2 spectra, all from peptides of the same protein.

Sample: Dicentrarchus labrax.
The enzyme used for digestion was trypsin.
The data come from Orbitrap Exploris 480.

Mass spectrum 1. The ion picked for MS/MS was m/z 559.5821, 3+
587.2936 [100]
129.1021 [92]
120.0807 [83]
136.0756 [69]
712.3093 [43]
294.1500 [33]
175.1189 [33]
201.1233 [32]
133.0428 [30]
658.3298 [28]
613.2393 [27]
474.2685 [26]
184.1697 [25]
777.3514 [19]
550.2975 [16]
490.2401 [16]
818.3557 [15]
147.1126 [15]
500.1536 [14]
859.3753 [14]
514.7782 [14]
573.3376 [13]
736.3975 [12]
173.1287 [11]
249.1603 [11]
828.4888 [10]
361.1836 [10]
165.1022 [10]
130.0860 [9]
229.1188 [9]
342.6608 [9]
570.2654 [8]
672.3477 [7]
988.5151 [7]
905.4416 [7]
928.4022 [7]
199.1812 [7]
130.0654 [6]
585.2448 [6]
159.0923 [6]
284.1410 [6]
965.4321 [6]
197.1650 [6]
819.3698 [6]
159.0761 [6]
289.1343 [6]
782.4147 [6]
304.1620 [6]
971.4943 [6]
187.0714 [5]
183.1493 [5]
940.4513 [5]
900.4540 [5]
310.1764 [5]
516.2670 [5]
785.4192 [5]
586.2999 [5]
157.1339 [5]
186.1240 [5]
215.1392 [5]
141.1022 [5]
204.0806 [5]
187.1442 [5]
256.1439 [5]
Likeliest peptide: N[Deamidated]SC[Carbamidomethyl]HLVFC[Carbamidomethyl]APWER - 98%
Interpreted peaks:
* 120.0807 = imm. F
* 133.0428 = imm. C(cam)
* 159.0923 = imm. W
* 175.1189 = y1
* 256.1439 = internal PW-CO
* 284.1410 = internal PW
* 294.1500 = y4++
* 304.1620 = y2
* 490.2401 = y3
* 500.1536 = b4
* 570.2654 = y4-NH3
* 585.2448 = b10-H2O++
* 587.2936 = y4
* 613.2393 = b5
* 658.3298 = y5
* 712.3093 = b6
* 818.3557 = y6
* 859.3753 = b7
* 965.4321 = y7

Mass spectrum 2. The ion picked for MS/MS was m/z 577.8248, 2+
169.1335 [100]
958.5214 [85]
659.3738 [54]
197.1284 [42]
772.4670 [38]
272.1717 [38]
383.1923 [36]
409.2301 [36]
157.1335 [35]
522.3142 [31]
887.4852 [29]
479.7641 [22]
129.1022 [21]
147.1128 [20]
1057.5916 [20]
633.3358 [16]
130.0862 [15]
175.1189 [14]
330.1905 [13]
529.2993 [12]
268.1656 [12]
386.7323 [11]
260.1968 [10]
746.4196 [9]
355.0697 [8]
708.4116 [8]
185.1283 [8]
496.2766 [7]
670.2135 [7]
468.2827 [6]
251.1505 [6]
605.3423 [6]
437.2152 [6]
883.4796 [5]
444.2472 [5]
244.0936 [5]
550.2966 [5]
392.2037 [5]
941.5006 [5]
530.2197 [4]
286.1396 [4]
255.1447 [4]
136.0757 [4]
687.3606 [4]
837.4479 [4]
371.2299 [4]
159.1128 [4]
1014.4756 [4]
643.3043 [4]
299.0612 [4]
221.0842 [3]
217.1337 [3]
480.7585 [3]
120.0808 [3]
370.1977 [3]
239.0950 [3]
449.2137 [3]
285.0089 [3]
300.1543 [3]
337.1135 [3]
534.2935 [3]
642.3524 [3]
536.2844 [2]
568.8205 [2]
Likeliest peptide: PVADIHIHPR - 99%
Interpreted peaks:
* 169.1335 = a2
* 175.1189 = y1
* 197.1284 = b2
* 251.1505 = internal IH
* 255.1447 = y2-NH3
* 268.1656 = b3
* 272.1717 = y2
* 286.1396 = internal VAD
* 300.1543 = internal ADI
* 330.1905 = y5++
* 383.1923 = b4
* 386.7323 = y6++
* 392.2037 = y3-NH3
* 409.2301 = y3
* 437.2152 = internal ADIH
* 444.2472 = y7++
* 468.2827 = a5
* 479.7641 = y8++
* 496.2766 = b5
* 522.3142 = y4
* 529.2993 = y9++
* 568.8205 = precursor-H2O++
* 605.3423 = a6
* 633.3358 = b6
* 642.3524 = y5-NH3
* 659.3738 = y5
* 746.4196 = b7
* 883.4796 = b8
* 887.4852 = y7
* 941.5006 = y8-NH3
* 958.5214 = y8
* 1057.5916 = y9

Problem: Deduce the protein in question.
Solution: trypsin (cfi, A0A8C4H1E1).

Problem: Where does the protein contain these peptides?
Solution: NSCHLVFCAPWER (74-86), PVADIHIHPR (478-487).

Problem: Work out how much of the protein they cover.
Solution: 23 of 651 residues covered (4%).